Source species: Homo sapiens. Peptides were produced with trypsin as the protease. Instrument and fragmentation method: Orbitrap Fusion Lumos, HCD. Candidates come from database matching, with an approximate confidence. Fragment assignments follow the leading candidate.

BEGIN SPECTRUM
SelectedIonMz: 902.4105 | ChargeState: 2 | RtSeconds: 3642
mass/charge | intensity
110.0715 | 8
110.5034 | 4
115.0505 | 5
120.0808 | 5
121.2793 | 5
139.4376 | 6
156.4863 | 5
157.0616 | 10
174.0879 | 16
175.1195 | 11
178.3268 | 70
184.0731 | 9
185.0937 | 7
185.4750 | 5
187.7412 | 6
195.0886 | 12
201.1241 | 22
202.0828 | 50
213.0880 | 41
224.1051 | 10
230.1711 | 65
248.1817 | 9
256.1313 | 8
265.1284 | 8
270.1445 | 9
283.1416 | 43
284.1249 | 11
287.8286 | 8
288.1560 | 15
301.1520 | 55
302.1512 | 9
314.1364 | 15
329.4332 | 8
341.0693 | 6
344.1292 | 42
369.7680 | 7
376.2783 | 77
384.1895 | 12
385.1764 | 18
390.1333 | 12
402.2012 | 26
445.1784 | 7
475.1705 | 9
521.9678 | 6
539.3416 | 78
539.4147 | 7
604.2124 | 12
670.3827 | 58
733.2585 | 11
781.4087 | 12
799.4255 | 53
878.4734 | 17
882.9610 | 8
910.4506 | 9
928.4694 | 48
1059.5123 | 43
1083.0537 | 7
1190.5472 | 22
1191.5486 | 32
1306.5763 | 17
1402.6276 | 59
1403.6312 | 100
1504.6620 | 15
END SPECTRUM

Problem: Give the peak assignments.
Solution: 1403.6312 -> y9+ 13C | 539.3416 -> y2+ | 376.2783 -> y1+ | 230.1711 -> cleaved tag | 1402.6276 -> y9+ | 670.3827 -> y3+ | 301.1520 -> b3+ | 799.4255 -> y4+ | 202.0828 -> b2+ | 928.4694 -> y5+ | 283.1416 -> b3-H2O+ | 1059.5123 -> y6+ | 344.1292 -> internal PDM | 213.0880 -> internal PD | 1191.5486 -> y7+ 13C | 402.2012 -> b4+ | 1190.5472 -> y7+ | 201.1241 -> internal VT | 385.1764 -> b4-NH3+ | 174.0879 -> a2+ | 314.1364 -> internal TPD | 288.1560 -> internal SVT | 384.1895 -> b4-H2O+ | 781.4087 -> y4-H2O+ | 390.1333 -> internal MEE | 604.2124 -> internal PDMME | 284.1249 -> b3-NH3+ | 733.2585 -> internal PDMMEE | 184.0731 -> b2-H2O+ | 475.1705 -> internal PDMM | 910.4506 -> y5-H2O+ | 270.1445 -> internal SVT-H2O | 445.1784 -> internal TPDM | 185.0937 -> internal PD-CO

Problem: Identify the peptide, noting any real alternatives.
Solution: NSVTPDMMEEMYK(+229.16)
Chance of being right: 99%

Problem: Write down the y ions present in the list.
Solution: y1, y2, y3, y4, y5, y6, y7 and y9.

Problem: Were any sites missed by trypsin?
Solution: It has none.

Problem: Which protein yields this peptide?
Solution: Large ribosomal subunit protein uL18 (RPL5, P46777), residues 229 to 241.

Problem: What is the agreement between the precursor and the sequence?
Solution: Expected m/z 902.4119; deviation -1.5 ppm.